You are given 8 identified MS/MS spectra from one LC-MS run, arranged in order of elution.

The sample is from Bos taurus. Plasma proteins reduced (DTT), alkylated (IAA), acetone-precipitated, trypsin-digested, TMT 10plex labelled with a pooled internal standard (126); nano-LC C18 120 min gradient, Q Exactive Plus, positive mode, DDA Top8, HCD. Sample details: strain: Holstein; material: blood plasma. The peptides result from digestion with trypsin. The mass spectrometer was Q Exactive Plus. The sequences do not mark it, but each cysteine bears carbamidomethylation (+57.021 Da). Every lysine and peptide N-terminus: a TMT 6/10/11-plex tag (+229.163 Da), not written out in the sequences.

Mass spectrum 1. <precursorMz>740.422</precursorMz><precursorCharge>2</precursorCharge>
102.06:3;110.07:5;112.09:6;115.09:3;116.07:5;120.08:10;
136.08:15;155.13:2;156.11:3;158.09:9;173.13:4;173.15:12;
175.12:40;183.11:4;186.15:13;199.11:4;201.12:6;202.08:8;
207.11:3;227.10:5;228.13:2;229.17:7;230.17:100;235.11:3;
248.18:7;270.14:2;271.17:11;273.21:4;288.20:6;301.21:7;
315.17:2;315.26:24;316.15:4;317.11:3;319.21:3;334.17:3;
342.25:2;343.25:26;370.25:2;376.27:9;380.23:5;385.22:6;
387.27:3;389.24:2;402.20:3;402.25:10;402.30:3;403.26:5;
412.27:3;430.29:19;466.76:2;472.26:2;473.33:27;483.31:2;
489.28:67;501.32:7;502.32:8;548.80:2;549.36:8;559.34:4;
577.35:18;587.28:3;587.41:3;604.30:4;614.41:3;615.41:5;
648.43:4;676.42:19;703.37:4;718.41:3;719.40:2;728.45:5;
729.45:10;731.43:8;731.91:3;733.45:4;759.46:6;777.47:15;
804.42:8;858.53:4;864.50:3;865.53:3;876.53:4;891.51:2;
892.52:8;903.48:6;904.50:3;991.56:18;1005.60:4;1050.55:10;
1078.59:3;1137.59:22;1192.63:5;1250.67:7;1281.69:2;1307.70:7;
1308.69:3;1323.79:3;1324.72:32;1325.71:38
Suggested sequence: LSFVTVDSNLR - 99%
Theoretical neutral mass: 1478.8296 Da | Bond coverage: 10 of 10
Ions assigned: 112.09: Imm-R-NH3 | 120.08: Imm-F | 158.09: y1-NH3 | 173.13: int VT-CO | 175.12: y1 | 183.11: int VT-H2O | 201.12: int VT | 202.08: int SN | 207.11: int SF-CO | 228.13: int NL | 230.17: tag ion | 235.11: int SF | 271.17: y2-NH3 | 288.20: y2 | 315.17: int SNL | 315.26: a1 | 316.15: int TVD | 317.11: int DSN | 334.17: int SFV | 343.25: b1 | 385.22: y3-NH3 | 402.25: y3 | 412.27: b2-H2O | 430.29: b2 | 472.26: y4-NH3 | 489.28: y4 | 549.36: a3 | 559.34: b3-H2O | 577.35: b3 | 587.28: y5-NH3 | 604.30: y5 | 648.43: a4 | 676.42: b4 | 703.37: y6 | 731.91: parent-NH3^2 | 759.46: b5-H2O | 777.47: b5 | 804.42: y7 | 858.53: b6-H2O | 903.48: y8 | 991.56: b7 | 1050.55: y9 | 1078.59: b8 | 1137.59: y10 | 1192.63: b9
Likely also present: ATVLNYLPK (2+, m/z 738.96): 376.27: y1 | 473.33: y2 | 501.32: b3 | 614.41: b4 | 728.45: b5 | 891.51: b6

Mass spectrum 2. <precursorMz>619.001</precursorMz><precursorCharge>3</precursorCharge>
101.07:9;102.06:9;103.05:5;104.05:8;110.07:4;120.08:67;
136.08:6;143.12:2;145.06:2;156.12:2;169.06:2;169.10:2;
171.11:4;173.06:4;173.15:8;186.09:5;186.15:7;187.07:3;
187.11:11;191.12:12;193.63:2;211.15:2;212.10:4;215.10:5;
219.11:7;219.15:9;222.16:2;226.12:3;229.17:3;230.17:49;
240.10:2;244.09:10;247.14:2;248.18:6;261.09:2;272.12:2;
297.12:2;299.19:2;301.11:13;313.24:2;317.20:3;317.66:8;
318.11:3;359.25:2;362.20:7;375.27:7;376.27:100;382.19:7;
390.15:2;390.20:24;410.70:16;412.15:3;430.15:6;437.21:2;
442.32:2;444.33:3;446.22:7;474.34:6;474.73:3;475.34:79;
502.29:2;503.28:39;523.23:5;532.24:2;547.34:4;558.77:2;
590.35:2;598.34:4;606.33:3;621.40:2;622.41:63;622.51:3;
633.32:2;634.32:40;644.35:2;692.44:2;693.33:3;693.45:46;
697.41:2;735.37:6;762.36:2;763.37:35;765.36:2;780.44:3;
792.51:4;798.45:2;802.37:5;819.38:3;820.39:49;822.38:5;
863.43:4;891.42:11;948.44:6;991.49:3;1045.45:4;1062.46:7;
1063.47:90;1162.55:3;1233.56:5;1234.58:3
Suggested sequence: CLMEGAGDVAFVK - 99%
Theoretical neutral mass: 1853.9785 Da | Bond coverage: 12 of 12
Ions assigned: 102.06: Imm-E | 104.05: Imm-M | 120.08: Imm-F | 143.12: int VA-CO | 145.06: int GD-CO | 169.06: int EG-H2O | 171.11: int VA | 173.06: int GD | 186.09: int GAG | 187.07: int EG | 187.11: int DV-CO | 191.12: int AF-CO | 215.10: int DV | 219.11: int AF | 219.15: int FV-CO | 230.17: tag ion | 244.09: int AGD | 247.14: int FV | 261.09: int ME | 272.12: int GDV | 301.11: int GAGD | 318.11: int MEG | 359.25: y1-NH3 | 362.20: a1 | 376.27: y1 | 390.20: b1 | 475.34: y2 | 503.28: b2 | 606.33: a3 | 622.41: y3 | 634.32: b3 | 693.45: y4 | 735.37: a4 | 763.37: b4 | 792.51: y5 | 820.39: b5 | 863.43: a6 | 891.42: b6 | 948.44: b7 | 1045.45: b8-H2O | 1063.47: b8 | 1162.55: b9
Likely also present: SPPSVTLFPPSTEELNGNK (4+, m/z 618.84): 547.34: y3 | 598.34: b4 | 697.41: b5 | 798.45: b6

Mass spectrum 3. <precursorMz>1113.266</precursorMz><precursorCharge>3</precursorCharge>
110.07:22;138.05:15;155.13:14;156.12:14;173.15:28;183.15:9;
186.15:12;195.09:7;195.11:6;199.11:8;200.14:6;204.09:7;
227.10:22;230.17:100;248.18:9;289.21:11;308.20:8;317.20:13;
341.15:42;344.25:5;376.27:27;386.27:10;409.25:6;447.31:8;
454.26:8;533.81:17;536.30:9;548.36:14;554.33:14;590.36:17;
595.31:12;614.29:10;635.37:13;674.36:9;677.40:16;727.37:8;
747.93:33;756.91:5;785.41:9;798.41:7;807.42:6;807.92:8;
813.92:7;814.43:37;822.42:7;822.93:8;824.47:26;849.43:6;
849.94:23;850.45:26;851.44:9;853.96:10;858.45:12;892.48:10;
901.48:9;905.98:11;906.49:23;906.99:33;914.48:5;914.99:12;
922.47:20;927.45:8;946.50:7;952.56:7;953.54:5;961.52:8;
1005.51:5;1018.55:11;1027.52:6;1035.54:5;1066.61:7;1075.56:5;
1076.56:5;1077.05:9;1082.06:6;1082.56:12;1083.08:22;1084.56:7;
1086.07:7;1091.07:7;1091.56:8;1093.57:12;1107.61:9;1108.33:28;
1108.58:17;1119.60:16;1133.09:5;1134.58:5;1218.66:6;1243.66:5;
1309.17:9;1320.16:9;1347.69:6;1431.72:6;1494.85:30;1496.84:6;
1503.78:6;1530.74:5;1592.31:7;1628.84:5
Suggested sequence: RPQELVNLLSDPDQGVEVTGHFETAK - 99%
Theoretical neutral mass: 3336.7720 Da | Bond coverage: 17 of 25
Ions assigned: 110.07: Imm-H | 230.17: tag ion | 341.15: int PDQ | 376.27: y1 | 386.27: b1 | 447.31: y2 | 533.81: b7^2 | 548.36: y3 | 590.36: b8^2 | 674.36: y10^2 | 677.40: y4 | 747.93: b11^2 | 807.42: y13-H2O^2 | 807.92: y13-NH3^2 | 824.47: y5 | 853.96: b13^2 | 922.47: y15^2 | 946.50: b15^2 | 961.52: y6 | 1018.55: y7 | 1066.61: b7 | 1119.60: y8 | 1218.66: y9 | 1347.69: y10 | 1494.85: b11 | 1503.78: y12

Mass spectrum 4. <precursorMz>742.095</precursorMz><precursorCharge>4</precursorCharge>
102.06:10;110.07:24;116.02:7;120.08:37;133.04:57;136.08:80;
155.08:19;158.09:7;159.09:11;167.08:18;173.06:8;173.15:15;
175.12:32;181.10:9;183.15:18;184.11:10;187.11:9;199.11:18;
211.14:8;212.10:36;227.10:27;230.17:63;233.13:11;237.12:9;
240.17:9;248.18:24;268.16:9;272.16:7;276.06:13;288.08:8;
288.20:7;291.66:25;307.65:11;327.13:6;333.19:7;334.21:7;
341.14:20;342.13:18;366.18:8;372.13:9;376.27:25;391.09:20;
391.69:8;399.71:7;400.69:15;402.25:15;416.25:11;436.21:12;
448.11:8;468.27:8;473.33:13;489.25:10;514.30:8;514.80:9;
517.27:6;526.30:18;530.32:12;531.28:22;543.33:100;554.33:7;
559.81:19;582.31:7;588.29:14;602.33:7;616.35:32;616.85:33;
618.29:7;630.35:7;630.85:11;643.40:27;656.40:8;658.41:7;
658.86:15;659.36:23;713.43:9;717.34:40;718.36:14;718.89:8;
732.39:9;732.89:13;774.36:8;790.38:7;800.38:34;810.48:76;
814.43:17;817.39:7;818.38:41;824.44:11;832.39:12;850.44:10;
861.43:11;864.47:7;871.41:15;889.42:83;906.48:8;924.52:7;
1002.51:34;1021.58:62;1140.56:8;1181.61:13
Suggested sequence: WDGETAICDDGATYCPNPGIPLGTR - 99%
Theoretical neutral mass: 2964.3585 Da | Bond coverage: 16 of 24
Ions assigned: 102.06: Imm-E | 133.04: Imm-C(cam) | 136.08: Imm-Y | 158.09: y1-NH3 | 159.09: Imm-W | 175.12: y1 | 230.17: tag ion | 268.16: int PGI | 272.16: y5^2 | 288.08: int DDG | 333.19: y3 | 366.18: int PNPG | 372.13: int CPN | 391.09: int CDD | 416.25: b1 | 448.11: int CDDG | 526.30: y5-NH3 | 531.28: b2 | 543.33: y5 | 588.29: b3 | 656.40: y6 | 713.43: y7 | 717.34: b4 | 800.38: b5-H2O | 810.48: y8 | 818.38: b5 | 861.43: a6 | 871.41: b6-H2O | 889.42: b6 | 924.52: y9 | 1002.51: b7 | 1021.58: y10 | 1181.61: y11

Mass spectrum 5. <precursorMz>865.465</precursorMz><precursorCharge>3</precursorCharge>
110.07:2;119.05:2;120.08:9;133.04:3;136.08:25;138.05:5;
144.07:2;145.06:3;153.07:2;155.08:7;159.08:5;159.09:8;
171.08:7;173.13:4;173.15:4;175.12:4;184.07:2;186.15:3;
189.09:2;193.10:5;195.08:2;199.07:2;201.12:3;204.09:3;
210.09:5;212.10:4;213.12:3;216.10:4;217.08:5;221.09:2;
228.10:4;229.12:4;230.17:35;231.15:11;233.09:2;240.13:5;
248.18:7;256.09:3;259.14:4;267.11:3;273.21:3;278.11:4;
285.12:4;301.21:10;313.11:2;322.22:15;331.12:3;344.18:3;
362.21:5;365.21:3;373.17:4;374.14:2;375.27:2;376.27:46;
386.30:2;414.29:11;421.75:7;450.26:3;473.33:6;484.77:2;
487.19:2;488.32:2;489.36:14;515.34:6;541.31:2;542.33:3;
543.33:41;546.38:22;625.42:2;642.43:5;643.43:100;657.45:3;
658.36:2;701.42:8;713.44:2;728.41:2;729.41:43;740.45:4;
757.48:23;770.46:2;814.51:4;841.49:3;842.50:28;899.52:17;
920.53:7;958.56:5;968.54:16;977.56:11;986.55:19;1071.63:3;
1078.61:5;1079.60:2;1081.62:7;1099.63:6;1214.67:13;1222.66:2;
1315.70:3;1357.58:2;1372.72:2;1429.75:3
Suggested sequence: ALEWLGSIDTGGSTGYNPGLK - 99%
Theoretical neutral mass: 2593.3794 Da | Bond coverage: 20 of 20
Ions assigned: 136.08: Imm-Y | 145.06: int GS | 155.08: int PG | 159.08: int TG | 159.09: Imm-W | 171.08: int ST-H2O | 173.13: int SI-CO | 189.09: int ST | 193.10: int GY-CO | 199.07: int DT-H2O | 201.12: int SI | 212.10: int NP | 216.10: int TGG | 217.08: int DT | 221.09: int GY | 229.12: int ID | 230.17: tag ion | 273.21: a1 | 278.11: int YN | 301.21: b1 | 322.22: y4^2 | 331.12: int DTGG | 373.17: int GSID | 376.27: y1 | 386.30: a2 | 414.29: b2 | 489.36: y2 | 515.34: a3 | 543.33: b3 | 546.38: y3 | 625.42: y4-H2O | 643.43: y4 | 701.42: a4 | 729.41: b4 | 740.45: y5-NH3 | 757.48: y5 | 814.51: a5 | 842.50: b5 | 899.52: b6 | 920.53: y6 | 958.56: a7 | 968.54: b7-H2O | 977.56: y7 | 986.55: b7 | 1078.61: y8 | 1081.62: b8-H2O | 1099.63: b8 | 1214.67: b9 | 1222.66: y10 | 1315.70: b10 | 1429.75: b12

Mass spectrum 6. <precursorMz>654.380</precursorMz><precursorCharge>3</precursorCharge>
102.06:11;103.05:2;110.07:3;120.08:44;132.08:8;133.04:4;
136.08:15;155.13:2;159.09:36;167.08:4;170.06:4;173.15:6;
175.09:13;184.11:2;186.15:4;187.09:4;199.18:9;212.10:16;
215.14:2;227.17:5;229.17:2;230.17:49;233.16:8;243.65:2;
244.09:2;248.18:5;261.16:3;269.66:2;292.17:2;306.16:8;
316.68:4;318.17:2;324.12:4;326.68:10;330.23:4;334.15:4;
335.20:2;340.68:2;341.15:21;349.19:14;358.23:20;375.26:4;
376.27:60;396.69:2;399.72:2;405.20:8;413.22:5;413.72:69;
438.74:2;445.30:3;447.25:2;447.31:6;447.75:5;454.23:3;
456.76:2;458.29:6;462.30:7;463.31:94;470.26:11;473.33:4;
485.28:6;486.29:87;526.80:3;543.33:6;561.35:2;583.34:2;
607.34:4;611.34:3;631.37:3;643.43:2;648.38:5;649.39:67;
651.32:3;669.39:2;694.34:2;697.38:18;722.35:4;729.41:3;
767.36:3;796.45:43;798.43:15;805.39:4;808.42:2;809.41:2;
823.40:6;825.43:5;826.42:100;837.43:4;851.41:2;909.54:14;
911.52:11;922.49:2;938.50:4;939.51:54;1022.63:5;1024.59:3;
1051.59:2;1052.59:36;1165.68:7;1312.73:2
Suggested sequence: QQPNEILIFWSK - 99%
Theoretical neutral mass: 1960.1188 Da | Bond coverage: 11 of 11
Ions assigned: 102.06: Imm-E | 120.08: Imm-F | 159.09: Imm-W | 184.11: int PN-CO | 199.18: int IL-CO | 212.10: int PN | 227.17: int IL | 230.17: tag ion | 233.16: int IF-CO | 244.09: int NE | 261.16: int IF | 306.16: int FW-CO | 316.68: y3-NH3^2 | 330.23: a1 | 334.15: int FW | 341.15: int PNE | 358.23: b1 | 376.27: y1 | 445.30: y2-H2O | 454.23: int PNEI | 458.29: a2 | 463.31: y2 | 470.26: int NEIL | 486.29: b2 | 583.34: b3 | 631.37: y3-H2O | 649.39: y3 | 669.39: a4 | 697.38: b4 | 796.45: y4 | 798.43: a5 | 808.42: b5-H2O | 826.42: b5 | 909.54: y5 | 911.52: a6 | 939.51: b6 | 1024.59: a7 | 1052.59: b7 | 1165.68: b8

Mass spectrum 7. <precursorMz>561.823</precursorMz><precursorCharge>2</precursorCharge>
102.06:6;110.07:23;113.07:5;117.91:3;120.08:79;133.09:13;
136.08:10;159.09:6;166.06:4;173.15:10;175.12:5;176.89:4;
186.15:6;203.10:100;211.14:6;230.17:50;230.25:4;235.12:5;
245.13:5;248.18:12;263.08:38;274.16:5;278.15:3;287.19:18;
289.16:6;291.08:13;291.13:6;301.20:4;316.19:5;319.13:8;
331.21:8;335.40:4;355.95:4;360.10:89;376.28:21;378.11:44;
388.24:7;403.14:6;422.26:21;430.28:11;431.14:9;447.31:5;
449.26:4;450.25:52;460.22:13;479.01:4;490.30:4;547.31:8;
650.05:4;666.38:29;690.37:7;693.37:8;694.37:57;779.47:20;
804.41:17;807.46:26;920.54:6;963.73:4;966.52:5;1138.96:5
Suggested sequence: GYPFILPS - 99%
Theoretical neutral mass: 1121.6324 Da | Bond coverage: 6 of 7
Ions assigned: 120.08: Imm-F | 136.08: Imm-Y | 203.10: y2 | 230.17: tag ion | 287.19: b1 | 316.19: y3 | 422.26: a2 | 450.25: b2 | 547.31: b3 | 666.38: a4 | 694.37: b4 | 779.47: a5 | 807.46: b5 | 920.54: b6

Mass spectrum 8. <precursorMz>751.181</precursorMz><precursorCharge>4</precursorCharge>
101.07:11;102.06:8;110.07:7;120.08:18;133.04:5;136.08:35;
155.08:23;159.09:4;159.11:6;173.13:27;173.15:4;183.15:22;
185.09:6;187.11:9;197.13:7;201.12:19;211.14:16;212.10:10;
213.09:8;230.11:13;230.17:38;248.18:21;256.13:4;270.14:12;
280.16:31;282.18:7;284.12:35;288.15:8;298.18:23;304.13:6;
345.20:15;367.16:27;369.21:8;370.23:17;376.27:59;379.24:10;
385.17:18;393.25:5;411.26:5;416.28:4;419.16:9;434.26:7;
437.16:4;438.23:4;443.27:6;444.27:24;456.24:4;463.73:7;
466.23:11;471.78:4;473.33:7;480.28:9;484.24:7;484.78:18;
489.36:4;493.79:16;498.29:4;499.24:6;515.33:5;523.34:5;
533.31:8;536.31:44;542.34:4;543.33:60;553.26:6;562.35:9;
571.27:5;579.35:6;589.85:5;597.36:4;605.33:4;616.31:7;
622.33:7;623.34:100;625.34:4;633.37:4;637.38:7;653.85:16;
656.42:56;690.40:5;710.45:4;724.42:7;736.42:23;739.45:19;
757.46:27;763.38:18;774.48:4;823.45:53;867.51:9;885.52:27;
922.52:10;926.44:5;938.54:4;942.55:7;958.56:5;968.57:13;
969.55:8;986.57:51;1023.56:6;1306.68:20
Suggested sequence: DVVLTQTPLSLSVIPGETVSISCK - 99%
Theoretical neutral mass: 3000.6823 Da | Bond coverage: 15 of 23
Ions assigned: 101.07: Imm-Q | 102.06: Imm-E | 133.04: Imm-C(cam) | 155.08: int PG | 159.11: int SV-CO | 173.13: int LS-CO | 183.15: int PL-CO | 187.11: int SV | 201.12: int LS | 211.14: int PL | 212.10: int TQ-H2O | 230.11: int TQ | 230.17: tag ion | 270.14: int SLS-H2O | 280.16: int PLS-H2O | 284.12: int PGE | 288.15: int SLS | 298.18: int PLS | 345.20: b1 | 376.27: y1 | 385.17: int PGET | 411.26: int PLSL | 444.27: b2 | 484.24: int PGETV | 498.29: int PLSLS | 515.33: a3 | 536.31: y2 | 543.33: b3 | 571.27: int PGETVS | 597.36: int PLSLSV | 605.33: y3-H2O | 623.34: y3 | 653.85: y10^2 | 656.42: b4 | 736.42: y4 | 739.45: b5-H2O | 757.46: b5 | 823.45: y5 | 867.51: b6-H2O | 885.52: b6 | 922.52: y6 | 968.57: b7-H2O | 969.55: b7-NH3 | 986.57: b7 | 1023.56: y7 | 1306.68: y10